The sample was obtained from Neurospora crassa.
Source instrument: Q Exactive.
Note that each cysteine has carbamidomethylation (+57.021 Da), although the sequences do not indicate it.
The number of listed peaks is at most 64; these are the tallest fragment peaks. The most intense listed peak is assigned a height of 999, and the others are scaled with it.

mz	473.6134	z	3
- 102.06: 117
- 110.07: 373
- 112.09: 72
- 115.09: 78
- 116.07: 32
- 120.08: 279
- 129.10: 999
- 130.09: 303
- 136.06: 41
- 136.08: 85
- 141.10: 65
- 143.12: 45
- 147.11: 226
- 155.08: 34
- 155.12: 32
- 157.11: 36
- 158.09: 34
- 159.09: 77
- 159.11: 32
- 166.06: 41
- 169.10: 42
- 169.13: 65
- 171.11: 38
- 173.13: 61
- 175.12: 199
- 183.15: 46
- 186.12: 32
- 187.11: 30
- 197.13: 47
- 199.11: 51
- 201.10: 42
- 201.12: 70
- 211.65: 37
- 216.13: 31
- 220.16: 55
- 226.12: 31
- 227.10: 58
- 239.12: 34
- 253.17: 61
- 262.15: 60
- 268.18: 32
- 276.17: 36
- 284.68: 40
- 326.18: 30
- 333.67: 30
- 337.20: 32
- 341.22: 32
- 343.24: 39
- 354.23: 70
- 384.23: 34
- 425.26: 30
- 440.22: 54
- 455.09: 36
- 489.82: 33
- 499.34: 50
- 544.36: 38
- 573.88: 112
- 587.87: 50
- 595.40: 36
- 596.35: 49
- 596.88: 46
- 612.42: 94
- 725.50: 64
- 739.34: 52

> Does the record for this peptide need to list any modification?
Yes: phosphorylation on S3.

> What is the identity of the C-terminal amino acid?
Lysine (K)

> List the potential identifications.
1. KRS(+79.97)IELLRPVK (firm, 99%)

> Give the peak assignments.
147.11 is y1, 343.24 is y3, 499.34 is y4, 612.42 is y5, 725.50 is y6, 129.10 is y1-H2O, 130.09 is y1-NH3, 595.40 is y5-NH3, 596.88 is y10-H3PO4++, 268.18 is b2-NH3, 354.23 is b3-H3PO4, 596.35 is b5-H3PO4, 489.82 is b8-H3PO4++, 587.87 is b10-H3PO4++, 102.06 is imm(E), 112.09 is imm(R-NH3)